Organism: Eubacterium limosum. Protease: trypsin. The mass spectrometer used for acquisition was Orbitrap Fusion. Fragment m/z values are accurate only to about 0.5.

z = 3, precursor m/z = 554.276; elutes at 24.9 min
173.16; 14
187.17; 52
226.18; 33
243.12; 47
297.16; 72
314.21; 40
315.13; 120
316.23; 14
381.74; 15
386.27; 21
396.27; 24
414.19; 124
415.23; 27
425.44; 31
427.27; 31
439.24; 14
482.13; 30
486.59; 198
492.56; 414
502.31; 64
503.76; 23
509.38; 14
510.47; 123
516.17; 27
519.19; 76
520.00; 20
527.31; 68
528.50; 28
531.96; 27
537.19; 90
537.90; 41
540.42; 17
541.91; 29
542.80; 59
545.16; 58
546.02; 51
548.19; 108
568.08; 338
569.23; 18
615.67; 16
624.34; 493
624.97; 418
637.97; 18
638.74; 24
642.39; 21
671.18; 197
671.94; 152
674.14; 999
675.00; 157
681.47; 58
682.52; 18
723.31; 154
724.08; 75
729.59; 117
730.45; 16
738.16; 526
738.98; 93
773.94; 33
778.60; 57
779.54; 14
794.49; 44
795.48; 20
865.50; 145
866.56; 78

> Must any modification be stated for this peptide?
No reportable modification.

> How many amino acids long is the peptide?
15 residues in total.

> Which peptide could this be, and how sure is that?
DAQVLDGLSNDTEKR
Confidence: 99%

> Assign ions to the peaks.
187.17 -> b2, 297.16 -> b3-H2O, 315.13 -> b3, 396.27 -> b4-H2O, 414.19 -> b4, 425.44 -> y7++, 486.59 -> y13-H2O+++ or y13-NH3+++, 492.56 -> y13+++, 510.47 -> y9++, 527.31 -> b5, 528.50 -> b5 iso1, 568.08 -> y10++, 624.34 -> y11++, 642.39 -> b6, 674.14 -> y12++, 738.16 -> y13++

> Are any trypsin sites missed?
1 altogether: after K14.

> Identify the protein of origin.
Polyribonucleotide nucleotidyltransferase (pnp, A0AAC9QWQ6), residues 357 to 371.

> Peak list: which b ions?
b2, b3, b4, b5 and b6.

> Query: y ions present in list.
y7, y9, y10, y11, y12 and y13.